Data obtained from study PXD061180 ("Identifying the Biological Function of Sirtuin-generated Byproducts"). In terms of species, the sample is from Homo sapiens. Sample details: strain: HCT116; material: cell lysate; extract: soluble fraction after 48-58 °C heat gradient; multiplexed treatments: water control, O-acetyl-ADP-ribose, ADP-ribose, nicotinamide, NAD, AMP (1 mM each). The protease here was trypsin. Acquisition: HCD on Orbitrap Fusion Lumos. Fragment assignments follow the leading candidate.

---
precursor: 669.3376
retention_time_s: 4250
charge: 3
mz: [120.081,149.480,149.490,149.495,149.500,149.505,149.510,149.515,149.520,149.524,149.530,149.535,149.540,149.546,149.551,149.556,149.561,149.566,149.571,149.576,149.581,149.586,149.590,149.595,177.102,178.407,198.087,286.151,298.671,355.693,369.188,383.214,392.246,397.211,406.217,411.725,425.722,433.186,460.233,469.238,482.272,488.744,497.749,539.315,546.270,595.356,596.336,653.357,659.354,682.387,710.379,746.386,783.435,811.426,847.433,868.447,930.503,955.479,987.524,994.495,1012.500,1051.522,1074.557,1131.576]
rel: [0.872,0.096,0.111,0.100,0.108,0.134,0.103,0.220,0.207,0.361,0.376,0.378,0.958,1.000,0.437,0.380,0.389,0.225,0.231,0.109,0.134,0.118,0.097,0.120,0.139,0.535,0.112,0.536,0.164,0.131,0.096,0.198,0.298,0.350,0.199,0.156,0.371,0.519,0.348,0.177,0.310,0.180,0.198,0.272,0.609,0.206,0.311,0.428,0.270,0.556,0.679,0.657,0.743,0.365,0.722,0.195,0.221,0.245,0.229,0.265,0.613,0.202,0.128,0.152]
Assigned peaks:
mz,ion
286.151,y2 +E[-18.0106]R
433.186,y3 +M[+15.9949]
546.270,y4 +L
659.354,y5 +L
746.386,y6 +S
847.433,y7 +T
994.495,y8 +F
497.749,y8^2+
1051.522,y9 +G
392.246,b1 +[+304.2071]-S
539.315,b2 +F
596.336,b3 +G
653.357,b4 +G
710.379,b5 +G
811.426,b6 +T
868.447,b7 +G
955.479,b8 +S
1012.500,b9 +G
369.188,y3-CH4SO
482.272,y4-CH4SO
595.356,y5-CH4SO
930.503,y8-CH4SO
488.744,y8-H2O^2+
987.524,y9-CH4SO
1074.557,y10-CH4SO
1131.576,y11-CH4SO
682.387,a5
783.435,a6
120.081,F immonium
Best candidate: [+304.2071]-SFGGGTGSGFTSLLM[+15.9949]E[-18.0106]R (0.85); else something else (0.15)
Calculated monoisotopic mass: 2004.9900 Da
Precursor error: +0.5 ppm
Matched intensity: 54%
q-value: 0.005
Precursor neutral mass: 2004.991 Da